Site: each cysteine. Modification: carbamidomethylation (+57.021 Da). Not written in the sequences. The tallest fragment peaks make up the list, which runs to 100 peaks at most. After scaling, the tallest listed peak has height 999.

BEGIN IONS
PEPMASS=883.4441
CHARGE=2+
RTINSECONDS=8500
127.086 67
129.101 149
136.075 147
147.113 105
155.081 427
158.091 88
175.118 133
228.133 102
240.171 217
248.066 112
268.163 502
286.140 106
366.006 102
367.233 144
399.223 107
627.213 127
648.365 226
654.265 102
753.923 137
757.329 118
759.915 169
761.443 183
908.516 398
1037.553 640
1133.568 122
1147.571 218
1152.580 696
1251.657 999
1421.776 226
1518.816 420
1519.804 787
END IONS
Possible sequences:
* SCPGIVDEFLTSVVSR 0.99
Modifications: only the fixed ones; Elemental formula: C76H124N20O26S; Matched intensity: 67%; Protein match: non-specific serine/threonine protein kinase (MEDL_63589, A0A8S3VAQ7); Position in protein: 547-562
Marked peaks: 175.118 = y1+ +R, 648.365 = y6+, 761.443 = y7+ +L, 908.516 = y8+ +F, 1037.553 = y9+ +E, 1152.580 = y10+ +D, 1251.657 = y11+ +V, 1421.776 = y13+ +GI, 1518.816 = y14+ +P, 759.915 = y14++, 248.066 = b2+ +SC, 158.091 = y1-NH3+, 127.086 = int. PG-CO, 155.081 = int. PG, 268.163 = int. PGI, 367.233 = int. PGIV

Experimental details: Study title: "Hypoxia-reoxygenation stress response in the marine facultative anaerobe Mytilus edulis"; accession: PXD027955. The analysed material came from Mytilus edulis. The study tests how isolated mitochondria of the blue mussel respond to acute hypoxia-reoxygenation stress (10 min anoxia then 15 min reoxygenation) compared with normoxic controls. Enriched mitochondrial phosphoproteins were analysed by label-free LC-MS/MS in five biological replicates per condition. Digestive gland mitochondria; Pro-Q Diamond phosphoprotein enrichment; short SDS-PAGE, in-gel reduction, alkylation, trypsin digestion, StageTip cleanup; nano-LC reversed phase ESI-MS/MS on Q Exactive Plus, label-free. Recorded for this sample: material: digestive gland mitochondria; extract: phosphoprotein enrichment; treatment: normoxic control. Enzymatic digestion was performed using trypsin.